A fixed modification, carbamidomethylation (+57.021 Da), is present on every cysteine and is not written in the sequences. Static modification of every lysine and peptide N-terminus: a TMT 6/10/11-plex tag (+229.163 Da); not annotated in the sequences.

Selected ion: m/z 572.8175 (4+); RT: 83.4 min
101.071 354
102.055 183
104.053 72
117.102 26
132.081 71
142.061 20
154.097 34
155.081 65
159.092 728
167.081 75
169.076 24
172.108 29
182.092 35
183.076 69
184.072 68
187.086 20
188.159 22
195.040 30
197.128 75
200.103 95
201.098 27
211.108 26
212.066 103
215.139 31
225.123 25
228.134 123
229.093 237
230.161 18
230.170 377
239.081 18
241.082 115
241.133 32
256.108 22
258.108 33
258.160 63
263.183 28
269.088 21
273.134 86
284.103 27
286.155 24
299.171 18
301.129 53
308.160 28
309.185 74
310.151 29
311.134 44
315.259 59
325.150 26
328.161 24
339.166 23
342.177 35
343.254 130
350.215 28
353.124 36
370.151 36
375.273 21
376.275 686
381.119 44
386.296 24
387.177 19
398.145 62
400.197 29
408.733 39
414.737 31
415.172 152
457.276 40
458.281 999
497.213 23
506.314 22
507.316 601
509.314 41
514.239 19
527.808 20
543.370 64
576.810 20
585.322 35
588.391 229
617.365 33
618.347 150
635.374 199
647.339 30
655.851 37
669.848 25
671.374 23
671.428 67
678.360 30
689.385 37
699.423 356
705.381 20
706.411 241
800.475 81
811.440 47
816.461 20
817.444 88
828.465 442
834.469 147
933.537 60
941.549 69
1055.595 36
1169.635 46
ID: LDLQEINNWVQAQMK
Conf.: firm, 99%
Modified residues: only the fixed ones | Elemental formula: C96[13C]8H168N24[15N]2O29S | Theoretical neutral mass: 2287.2400 Da | Error: +0.4 ppm | Matched intensity: 76% | Bond coverage: 13 of 14 | Species: Homo sapiens | Precursor neutral mass: 2287.241 Da | Order not fixed by the main ion series: L3-Q4
Peak annotations: 101.071 (immonium Q), 102.055 (immonium E), 104.053 (immonium M), 159.092 (immonium W), 172.108 (int QA-CO), 200.103 (int QA), 201.098 (int NN-CO), 228.134 (int IN), 229.093 (int NN), 230.170 (tag ion), 258.108 (int QE), 258.160 (int WV-CO), 273.134 (int NW-CO), 286.155 (int WV), 299.171 (int VQA), 301.129 (int NW), 315.259 (a1), 328.161 (int QAQ), 342.177 (int INN), 343.254 (b1), 376.275 (y1), 400.197 (int NWV), 415.172 (int NNW), 458.281 (b2), 507.316 (y2), 514.239 (int NNWV), 543.370 (a3), 617.365 (y3-H2O), 618.347 (y3-NH3), 635.374 (y3), 671.428 (a4), 689.385 (y4-NH3), 699.423 (b4), 706.411 (y4), 800.475 (a5), 811.440 (b5-NH3), 817.444 (y5-NH3), 828.465 (b5), 834.469 (y5), 933.537 (y6), 941.549 (b6), 1055.595 (b7), 1169.635 (b8)

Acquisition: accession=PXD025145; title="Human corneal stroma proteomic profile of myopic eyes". Sampled organism(s): Homo sapiens. Experimental condition: run type: fraction series; material: corneal stroma tissue (surgical lenticule); clinical group: myopia; tmt channels: low myopia (3 pools) and high myopia (3 pools); fraction: fraction 14. The sample was digested using trypsin. Spectra were recorded on Q Exactive using HCD fragmentation.